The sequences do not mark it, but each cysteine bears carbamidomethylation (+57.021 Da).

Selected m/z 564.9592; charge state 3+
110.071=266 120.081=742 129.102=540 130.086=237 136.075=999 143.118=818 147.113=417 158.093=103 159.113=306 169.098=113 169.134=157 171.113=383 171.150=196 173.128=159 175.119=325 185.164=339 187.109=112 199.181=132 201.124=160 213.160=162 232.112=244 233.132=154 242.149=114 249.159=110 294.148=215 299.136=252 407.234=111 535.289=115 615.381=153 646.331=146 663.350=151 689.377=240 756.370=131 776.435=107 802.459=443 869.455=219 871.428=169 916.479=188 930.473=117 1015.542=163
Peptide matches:
* AVQTLQM(+15.99)ELQQIM(+15.99)K (0.99)
Elemental formula: C71H125N19O24S2 | Cleavages seen: 7 of 13 | Source protein: Glutamine--fructose-6-phosphate aminotransferase [isomerizing] 1 (GFPT1, Q06210) | Protein positions: 323-336 | Organism: Homo sapiens | Observed mass: 1691.856 Da
Labelled peaks:
  147.11 y1
  294.15 y2
  407.23 y3
  535.29 y4
  663.35 y5
  776.44 y6
  171.11 b2
  129.10 y1-H2O
  130.09 y1-NH3
  646.33 y5-NH3
  143.12 a2

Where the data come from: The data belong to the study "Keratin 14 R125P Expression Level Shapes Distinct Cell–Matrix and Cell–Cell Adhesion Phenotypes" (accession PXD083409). Biological source: Homo sapiens. Experimental condition: material: integrin adhesion complexes from keratinocytes; time: 72 h culture; extract: DTBP-crosslinked integrin adhesion complex isolation, in-gel trypsin digestion. Proteins were cut into peptides with trypsin. Data acquired on Q Exactive HF.